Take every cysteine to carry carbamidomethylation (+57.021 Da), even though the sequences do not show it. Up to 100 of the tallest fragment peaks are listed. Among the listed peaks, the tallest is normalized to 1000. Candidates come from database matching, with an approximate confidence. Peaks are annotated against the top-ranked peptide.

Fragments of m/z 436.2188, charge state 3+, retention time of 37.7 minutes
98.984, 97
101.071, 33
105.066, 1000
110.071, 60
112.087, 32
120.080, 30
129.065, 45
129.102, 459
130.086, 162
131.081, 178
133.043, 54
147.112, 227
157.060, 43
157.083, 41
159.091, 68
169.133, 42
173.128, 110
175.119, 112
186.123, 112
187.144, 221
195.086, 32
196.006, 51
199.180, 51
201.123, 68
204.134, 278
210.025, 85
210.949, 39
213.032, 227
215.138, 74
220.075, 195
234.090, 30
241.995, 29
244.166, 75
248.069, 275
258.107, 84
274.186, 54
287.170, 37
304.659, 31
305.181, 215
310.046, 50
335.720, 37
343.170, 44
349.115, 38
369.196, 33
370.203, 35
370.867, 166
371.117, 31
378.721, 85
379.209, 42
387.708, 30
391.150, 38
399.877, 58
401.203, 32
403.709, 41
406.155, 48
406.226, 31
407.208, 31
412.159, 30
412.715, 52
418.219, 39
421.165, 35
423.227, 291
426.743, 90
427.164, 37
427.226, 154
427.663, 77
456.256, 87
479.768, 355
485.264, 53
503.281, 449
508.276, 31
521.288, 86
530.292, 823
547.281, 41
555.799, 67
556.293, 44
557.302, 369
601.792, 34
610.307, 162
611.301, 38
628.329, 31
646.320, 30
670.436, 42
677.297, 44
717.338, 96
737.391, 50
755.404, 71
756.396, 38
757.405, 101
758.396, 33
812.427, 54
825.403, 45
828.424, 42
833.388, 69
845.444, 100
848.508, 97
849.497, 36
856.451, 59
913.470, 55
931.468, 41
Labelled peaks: 147.11 = y1+ | 204.13 = y2+ | 305.18 = y3+ | 406.23 = y4+ | 503.28 = y5+ | 387.71 = y7++ | 845.44 = y8+ | 423.23 = y8++ | 479.77 = y9++ | 530.29 = y10++ | 610.31 = y11++ | 407.21 = y11+++ | 248.07 = b2+ | 349.12 = b3+ | 129.10 = y1-H2O+ | 130.09 = y1-NH3+ | 186.12 = y2-H2O+ | 287.17 = y3-H2O+ | 756.40 = y7-H2O+ | 828.42 = y8-NH3+ | 521.29 = y10-H2O++ | 601.79 = y11-NH3++ | 220.08 = a2+ | 343.17 = int(ARD) | 456.26 = int(LARD) | 112.09 = R-NH3 immonium | 133.04 = C(cam) immonium
Possible sequences:
- SCTLARDPTTGK, 0.99
Modified residues: only the fixed ones | Molecular formula: C52H91N17O20S | Monoisotopic mass: 1305.6347 Da | Precursor error: -0.1 ppm | Intensity explained: 45% | Backbone bonds with an ion: 10 of 11 | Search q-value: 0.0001 | Residues whose order the peaks leave open: R6-D7

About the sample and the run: Species listed for the study: Homo sapiens and Mus musculus. The peptides result from digestion with trypsin. Note that the instrument was Q Exactive.